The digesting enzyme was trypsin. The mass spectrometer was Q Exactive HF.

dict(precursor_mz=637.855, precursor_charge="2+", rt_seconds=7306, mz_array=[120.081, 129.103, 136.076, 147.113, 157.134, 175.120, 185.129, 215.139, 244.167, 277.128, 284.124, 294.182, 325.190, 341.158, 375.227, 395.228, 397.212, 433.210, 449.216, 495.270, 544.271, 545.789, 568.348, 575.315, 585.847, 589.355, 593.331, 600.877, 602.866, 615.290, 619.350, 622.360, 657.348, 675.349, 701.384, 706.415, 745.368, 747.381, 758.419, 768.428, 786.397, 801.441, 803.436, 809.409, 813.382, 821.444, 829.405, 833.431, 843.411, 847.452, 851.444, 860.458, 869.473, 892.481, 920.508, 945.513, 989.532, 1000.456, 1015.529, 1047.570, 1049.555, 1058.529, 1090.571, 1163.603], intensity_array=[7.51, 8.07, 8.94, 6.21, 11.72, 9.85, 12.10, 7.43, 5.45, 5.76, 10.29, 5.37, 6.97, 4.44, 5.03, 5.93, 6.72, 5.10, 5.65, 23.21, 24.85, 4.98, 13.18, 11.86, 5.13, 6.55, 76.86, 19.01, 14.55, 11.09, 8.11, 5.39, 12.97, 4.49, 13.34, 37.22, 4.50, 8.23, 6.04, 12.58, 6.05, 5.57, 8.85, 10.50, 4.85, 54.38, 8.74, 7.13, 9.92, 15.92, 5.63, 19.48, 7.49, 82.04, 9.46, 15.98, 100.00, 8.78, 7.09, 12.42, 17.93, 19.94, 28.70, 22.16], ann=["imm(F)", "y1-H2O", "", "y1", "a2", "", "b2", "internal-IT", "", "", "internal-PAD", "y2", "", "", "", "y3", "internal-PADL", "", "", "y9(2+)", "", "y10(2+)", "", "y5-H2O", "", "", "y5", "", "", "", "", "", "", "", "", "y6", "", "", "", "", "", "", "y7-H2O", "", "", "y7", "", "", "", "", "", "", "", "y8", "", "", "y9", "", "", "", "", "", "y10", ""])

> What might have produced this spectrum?
AITPADLPTTFK
Estimated confidence: 0.99
Competing matches: n/a

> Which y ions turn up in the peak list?
y1, y2, y3, y5, y6, y7, y8, y9 and y10.

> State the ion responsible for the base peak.
What appears at m/z 989.532 is y9, namely the last 9 residues (PADLPTTFK), charge 1+.